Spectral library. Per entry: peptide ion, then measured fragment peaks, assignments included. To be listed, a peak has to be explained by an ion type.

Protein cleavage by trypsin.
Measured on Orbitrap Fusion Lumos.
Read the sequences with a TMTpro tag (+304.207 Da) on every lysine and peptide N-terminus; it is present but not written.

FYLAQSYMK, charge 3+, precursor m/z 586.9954
136.075 288 Y immonium
200.103 48 int. AQ
305.214 144 whole tag
424.287 45 a1
451.319 999 y1
452.283 240 b1
582.359 456 y2
615.345 591 b2
700.435 70 a3
728.429 589 b3
745.424 101 y3
799.466 333 b4
832.453 121 y4
927.520 49 b5
943.490 17 y5-NH3
960.515 13 y5
996.545 85 b6-H2O
1014.557 23 b6
Est. probability: 95%

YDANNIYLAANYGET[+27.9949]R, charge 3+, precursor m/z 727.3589
136.075 188 Y immonium
175.119 57 y1
249.159 79 int. IY-CO
277.155 60 int. IY
304.161 77 y2
305.214 30 whole tag
348.190 40 int. YLA
433.203 130 y3
468.277 149 b1
490.224 98 y4
583.304 354 b2
636.260 33 y5-NH3
653.286 112 y5
654.341 230 b3
740.390 32 a4
750.301 54 y6-NH3
767.325 156 y6
768.385 505 b4
838.365 340 y7
854.431 98 a5
865.398 81 b5-NH3
882.426 999 b5
892.373 38 y8-NH3
909.403 476 y8
967.514 41 a6
978.482 31 b6-NH3
995.510 234 b6
1022.489 371 y9
1158.571 65 b7
1168.528 35 y10-NH3
1185.551 497 y10
1298.625 24 y11
Est. probability: 90%